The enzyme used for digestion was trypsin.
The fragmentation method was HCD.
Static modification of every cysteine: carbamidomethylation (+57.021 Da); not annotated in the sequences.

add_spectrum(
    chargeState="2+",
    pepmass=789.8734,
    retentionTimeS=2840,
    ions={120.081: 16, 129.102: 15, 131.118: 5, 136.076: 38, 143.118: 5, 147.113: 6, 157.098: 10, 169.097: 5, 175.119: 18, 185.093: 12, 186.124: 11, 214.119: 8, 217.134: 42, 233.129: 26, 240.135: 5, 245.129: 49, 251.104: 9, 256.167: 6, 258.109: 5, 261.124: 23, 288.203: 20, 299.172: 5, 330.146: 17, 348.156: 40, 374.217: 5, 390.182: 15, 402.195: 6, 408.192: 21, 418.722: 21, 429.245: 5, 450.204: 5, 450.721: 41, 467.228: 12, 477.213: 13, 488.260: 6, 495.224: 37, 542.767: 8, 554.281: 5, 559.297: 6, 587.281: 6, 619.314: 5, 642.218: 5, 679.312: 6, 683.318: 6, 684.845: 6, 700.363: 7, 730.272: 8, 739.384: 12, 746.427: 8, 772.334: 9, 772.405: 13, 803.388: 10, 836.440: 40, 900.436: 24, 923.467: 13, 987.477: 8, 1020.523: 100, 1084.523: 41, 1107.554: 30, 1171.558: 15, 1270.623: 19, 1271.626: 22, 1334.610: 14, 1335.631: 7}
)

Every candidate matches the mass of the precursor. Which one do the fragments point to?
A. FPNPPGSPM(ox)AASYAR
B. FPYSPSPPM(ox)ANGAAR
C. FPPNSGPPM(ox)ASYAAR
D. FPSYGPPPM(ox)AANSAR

The peptide is FPYSPSPPM(ox)ANGAAR (B). Compare the matched b and y ions: 3 for A, 17 for B, 3 for C and 6 for D.

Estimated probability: 99%
Marked peaks: immonium F 120.081, immonium Y 136.076, int. SP-CO 157.098, y1 175.119, int. SP 185.093, a2 217.134, int. PY-CO 233.129, b2 245.129, int. YS 251.104, int. PY 261.124, int. PYS-H2O 330.146, int. PYS 348.156, y4 374.217, b3-H2O 390.182, y8++ 402.195, b3 408.192, y9-CH4SO++ 418.722, y9++ 450.721, a4 467.228, b4-H2O 477.213, y5 488.260, b4 495.224, y11++ 542.767, y6 559.297, b6 679.312, y8-CH4SO 739.384, y8 803.388, y9-CH4SO 836.440, y9 900.436, y10-CH4SO 923.467, y10 987.477, y11-CH4SO 1020.523, y11 1084.523, y12-CH4SO 1107.554, y12 1171.558, y13-CH4SO 1270.623, y13-CH4SO isotope 1271.626, y13 1334.610